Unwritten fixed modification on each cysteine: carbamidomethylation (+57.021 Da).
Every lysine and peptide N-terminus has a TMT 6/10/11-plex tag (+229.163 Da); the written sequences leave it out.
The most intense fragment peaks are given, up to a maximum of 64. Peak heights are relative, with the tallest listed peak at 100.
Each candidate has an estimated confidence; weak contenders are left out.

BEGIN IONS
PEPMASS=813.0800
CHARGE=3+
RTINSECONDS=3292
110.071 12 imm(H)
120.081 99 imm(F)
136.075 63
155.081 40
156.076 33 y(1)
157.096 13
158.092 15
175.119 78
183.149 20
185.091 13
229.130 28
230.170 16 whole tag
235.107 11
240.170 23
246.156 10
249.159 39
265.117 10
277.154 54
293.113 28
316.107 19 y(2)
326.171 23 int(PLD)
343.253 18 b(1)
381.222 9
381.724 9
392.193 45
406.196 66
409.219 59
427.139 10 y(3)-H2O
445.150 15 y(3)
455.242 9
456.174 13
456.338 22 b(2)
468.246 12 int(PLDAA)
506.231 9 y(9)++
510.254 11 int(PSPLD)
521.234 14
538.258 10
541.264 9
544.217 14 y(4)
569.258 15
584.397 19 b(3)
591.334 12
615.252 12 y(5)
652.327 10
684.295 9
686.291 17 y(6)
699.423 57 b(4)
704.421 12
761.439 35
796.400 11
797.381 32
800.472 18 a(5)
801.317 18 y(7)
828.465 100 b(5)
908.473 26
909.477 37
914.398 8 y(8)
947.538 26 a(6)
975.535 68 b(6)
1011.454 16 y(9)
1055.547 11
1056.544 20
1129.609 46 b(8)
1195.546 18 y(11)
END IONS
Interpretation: LLQDEFPGIPSPLDAAVECH [99%]
Mods: only the fixed ones
Monoisotopic mass: 2436.2198 Da
Matched intensity: 45%
Cleavages seen: 17 of 19
Protein: Hemopexin (HPX, P02790)
Taxon: Homo sapiens
Peptide ends: one end was not made by the enzyme
Order taken from the database: P7-G8, P10-S11

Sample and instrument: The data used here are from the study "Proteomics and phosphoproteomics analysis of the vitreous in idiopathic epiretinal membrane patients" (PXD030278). Source species: Homo sapiens. Sample details: material: vitreous humor. The sample was digested using trypsin. How were the spectra acquired? On Orbitrap Exploris 480, using HCD.